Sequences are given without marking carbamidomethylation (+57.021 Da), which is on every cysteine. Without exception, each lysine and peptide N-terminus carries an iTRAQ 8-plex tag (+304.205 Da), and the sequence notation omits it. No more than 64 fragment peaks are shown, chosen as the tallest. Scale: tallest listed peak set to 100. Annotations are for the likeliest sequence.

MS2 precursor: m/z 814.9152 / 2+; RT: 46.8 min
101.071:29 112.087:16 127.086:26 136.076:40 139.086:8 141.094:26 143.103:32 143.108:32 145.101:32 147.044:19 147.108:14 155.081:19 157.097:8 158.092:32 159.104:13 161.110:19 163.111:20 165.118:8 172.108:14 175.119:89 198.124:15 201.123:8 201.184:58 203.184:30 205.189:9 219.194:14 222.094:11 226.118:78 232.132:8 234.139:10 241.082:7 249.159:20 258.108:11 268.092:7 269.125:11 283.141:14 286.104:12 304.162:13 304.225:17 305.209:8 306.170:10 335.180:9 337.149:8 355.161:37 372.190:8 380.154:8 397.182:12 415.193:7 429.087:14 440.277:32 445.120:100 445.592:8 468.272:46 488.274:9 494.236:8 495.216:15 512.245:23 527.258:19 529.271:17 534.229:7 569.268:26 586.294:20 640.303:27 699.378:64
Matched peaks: 175.119 y1 +R, 304.162 y2 +E, 529.271 y4 +PQ, 586.294 y5 +G, 699.378 y6 +L, 468.272 b1 +Y, 158.092 y1-NH3, 415.193 y3-NH3, 512.245 y4-NH3, 569.268 y5-NH3, 440.277 a1, 283.141 int(GPQ), 337.149 int(PQE-H2O), 355.161 int(PQE), 101.071 Imm-Q, 112.087 Imm-R-NH3, 136.076 Imm-Y, 305.209 intact tag
Possible identities:
1. YIM(ox)SDLGPQER (0.99)
Molecular formula: C63[13C]7H113N18[15N]O23S
Mass error: -1.5 ppm
Matched intensity: 37%
Source protein: Teashirt zinc finger homeobox 1 (Tshz1, A0ABK0LLL2)
Position in protein: 932-942

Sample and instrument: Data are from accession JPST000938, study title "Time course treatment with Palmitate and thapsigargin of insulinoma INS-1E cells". Organism: Rattus rattus. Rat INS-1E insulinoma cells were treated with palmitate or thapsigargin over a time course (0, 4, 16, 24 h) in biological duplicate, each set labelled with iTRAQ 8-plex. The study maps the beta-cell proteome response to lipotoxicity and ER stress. Experimental condition: material: INS-1E insulinoma cells; strain: INS-1E. The digestion used trypsin. Setup: LTQ Orbitrap Velos, HCD.